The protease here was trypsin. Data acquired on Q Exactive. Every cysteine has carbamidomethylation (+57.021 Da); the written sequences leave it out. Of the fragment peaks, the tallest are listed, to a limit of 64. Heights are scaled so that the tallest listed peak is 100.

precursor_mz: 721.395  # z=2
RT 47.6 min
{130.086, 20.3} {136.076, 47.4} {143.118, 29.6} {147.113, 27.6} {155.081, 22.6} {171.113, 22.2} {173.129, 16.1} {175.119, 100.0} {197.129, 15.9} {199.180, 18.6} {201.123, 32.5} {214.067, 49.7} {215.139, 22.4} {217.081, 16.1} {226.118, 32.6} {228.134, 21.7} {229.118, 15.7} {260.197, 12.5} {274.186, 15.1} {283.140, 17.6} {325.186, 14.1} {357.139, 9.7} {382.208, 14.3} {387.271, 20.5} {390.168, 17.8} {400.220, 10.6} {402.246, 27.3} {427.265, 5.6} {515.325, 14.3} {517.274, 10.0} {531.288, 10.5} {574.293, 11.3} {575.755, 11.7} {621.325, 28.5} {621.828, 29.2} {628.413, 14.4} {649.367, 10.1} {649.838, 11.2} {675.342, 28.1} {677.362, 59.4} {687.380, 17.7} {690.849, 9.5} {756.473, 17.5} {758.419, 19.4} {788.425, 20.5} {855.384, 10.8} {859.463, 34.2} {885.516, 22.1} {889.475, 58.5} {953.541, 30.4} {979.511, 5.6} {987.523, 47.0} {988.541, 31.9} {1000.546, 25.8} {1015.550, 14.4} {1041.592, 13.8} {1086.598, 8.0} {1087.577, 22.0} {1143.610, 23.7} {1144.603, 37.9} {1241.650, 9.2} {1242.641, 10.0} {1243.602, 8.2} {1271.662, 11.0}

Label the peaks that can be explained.
| m/z | ion |
|---|---|
| 175.12 | y1 |
| 402.25 | y3 |
| 531.29 | y4 |
| 687.38 | y6 |
| 758.42 | y7 |
| 859.46 | y8 |
| 987.52 | y9 |
| 1086.60 | y10 |
| 1143.61 | y11 |
| 1271.66 | y13 |
| 171.11 | b2 |
| 228.13 | b3 |
| 143.12 | a2 |
| 400.22 | internal VQTA |

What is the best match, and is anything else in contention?
1. GLGAGVQTAGVEINR, probability 99%

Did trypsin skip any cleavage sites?
None present.

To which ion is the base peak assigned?
m/z 175.119: y1, the last residue (R), charge 1+.